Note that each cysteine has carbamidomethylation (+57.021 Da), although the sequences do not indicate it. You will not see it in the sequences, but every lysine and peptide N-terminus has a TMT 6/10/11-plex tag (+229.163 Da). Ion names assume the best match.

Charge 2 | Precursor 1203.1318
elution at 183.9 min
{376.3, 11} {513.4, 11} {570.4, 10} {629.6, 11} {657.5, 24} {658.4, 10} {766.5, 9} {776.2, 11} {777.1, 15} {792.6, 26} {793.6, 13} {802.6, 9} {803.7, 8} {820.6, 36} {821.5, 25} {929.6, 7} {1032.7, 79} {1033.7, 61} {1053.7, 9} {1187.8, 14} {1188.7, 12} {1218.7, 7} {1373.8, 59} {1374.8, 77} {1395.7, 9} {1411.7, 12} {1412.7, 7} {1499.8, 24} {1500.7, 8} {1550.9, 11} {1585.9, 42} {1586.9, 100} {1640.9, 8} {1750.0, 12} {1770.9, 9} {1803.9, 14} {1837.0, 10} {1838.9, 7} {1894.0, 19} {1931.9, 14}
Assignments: [(376.3, "y1"), (513.4, "b3"), (570.4, "b4"), (629.6, "a5"), (657.5, "b5"), (658.4, "b5 isotope"), (766.5, "y4"), (792.6, "a6"), (802.6, "b6-H2O"), (820.6, "b6"), (929.6, "y5"), (1032.7, "b8"), (1033.7, "b8 isotope"), (1187.8, "y8"), (1188.7, "y8 isotope"), (1218.7, "b9"), (1373.8, "y9"), (1585.9, "y11")]
Best match: LGLGSYPDWGSNYYQVK [confident]
Elemental formula: C107[13C]8H167N23[15N]2O31; Calculated monoisotopic mass: 2404.2469 Da; Error: +0.9 ppm; Intensity explained: 51%; Backbone bonds with an ion: 9 of 16; Species: Homo sapiens

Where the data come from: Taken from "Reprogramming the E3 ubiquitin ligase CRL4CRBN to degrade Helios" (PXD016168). The sample comes from Homo sapiens. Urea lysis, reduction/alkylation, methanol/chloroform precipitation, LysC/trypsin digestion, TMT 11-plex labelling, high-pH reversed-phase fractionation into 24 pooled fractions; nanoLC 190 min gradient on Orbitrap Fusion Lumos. Sample conditions: run type: fraction series; strain: Jurkat; material: cells; health: T-cell acute lymphoblastic leukemia cell line; time: 4 hours; tmt channels: vehicle (DMSO) x3, ALV1 1 µM, ALV2 1 µM; fraction: 12. The peptides come from proteins digested with trypsin. These are CID spectra acquired on Orbitrap Fusion Lumos. MS2 resolution: low (0.5 m/z tolerance).